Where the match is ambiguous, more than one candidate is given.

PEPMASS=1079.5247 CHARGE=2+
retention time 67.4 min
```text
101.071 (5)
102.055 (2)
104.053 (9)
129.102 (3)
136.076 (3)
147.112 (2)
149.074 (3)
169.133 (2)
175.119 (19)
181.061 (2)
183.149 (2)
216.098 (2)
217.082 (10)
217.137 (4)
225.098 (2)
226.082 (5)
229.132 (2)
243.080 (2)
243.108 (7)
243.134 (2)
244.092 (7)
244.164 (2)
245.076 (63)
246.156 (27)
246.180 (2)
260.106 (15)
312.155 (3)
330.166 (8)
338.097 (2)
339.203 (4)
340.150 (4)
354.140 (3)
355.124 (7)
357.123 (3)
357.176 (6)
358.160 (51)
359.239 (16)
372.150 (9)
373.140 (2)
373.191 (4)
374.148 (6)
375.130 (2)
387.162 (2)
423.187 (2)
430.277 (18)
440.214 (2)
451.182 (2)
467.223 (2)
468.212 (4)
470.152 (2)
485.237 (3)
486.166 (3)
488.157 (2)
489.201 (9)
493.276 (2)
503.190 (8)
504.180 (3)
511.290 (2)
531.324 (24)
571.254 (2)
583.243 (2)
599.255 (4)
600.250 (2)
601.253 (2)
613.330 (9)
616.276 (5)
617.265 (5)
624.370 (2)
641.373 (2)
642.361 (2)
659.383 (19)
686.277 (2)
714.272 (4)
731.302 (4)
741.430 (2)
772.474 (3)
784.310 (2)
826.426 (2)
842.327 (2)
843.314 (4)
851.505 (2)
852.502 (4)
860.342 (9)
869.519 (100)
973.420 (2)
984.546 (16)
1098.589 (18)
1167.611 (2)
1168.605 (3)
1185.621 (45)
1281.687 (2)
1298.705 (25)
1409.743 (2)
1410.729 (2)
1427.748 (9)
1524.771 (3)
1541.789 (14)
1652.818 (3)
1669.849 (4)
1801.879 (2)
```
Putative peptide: DEIMQNELSNDPIQTAIAR
Reliability: confident, 99%
Other possibilities: none
PTMs: none | Elemental formula: C89H148N26O34S | Mass error: -1.1 ppm | Matched intensity: 87% | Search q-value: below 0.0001 | Order not shown by the fragments: D1-E2
What each peak is: 101.071 is immonium Q, 102.055 is immonium E, 104.053 is immonium M, 175.119 is y1, 216.098 is int(NE-CO), 217.082 is a2, 226.082 is int(NE-H2O), 229.132 is y2-NH3, 243.108 is int(QN), 243.134 is int(EI), 244.092 is int(NE), 245.076 is b2, 246.156 is y2, 260.106 is int(MQ), 330.166 is a3, 339.203 is int(PIQ), 340.150 is b3-H2O, 354.140 is int(QNE-H2O), 357.176 is int(NEL), 358.160 is b3, 359.239 is y3, 372.150 is int(QNE), 373.191 is int(IMQ), 374.148 is int(MQN), 430.277 is y4, 440.214 is int(NDPI), 485.237 is int(QNEL), 489.201 is b4, 503.190 is int(MQNE), 511.290 is int(PIQTA), 531.324 is y5, 599.255 is b5-H2O, 617.265 is b5, 624.370 is int(PIQTAI), 641.373 is y6-H2O, 642.361 is y6-NH3, 659.383 is y6, 714.272 is b6-NH3, 731.302 is b6, 772.474 is y7, 826.426 is y15-H2O^2, 842.327 is b7-H2O, 843.314 is b7-NH3, 851.505 is y8-H2O, 860.342 is b7, 869.519 is y8, 973.420 is b8, 984.546 is y9, 1098.589 is y10, 1167.611 is y11-H2O, 1168.605 is y11-NH3, 1185.621 is y11, 1281.687 is y12-NH3, 1298.705 is y12, 1409.743 is y13-H2O, 1410.729 is y13-NH3, 1427.748 is y13, 1524.771 is y14-NH3, 1541.789 is y14, 1652.818 is y15-NH3, 1669.849 is y15

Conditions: The sample analysed here came from Drosophila melanogaster. The proteins were cleaved with trypsin. Precursors were fragmented using HCD; instrument: Q Exactive.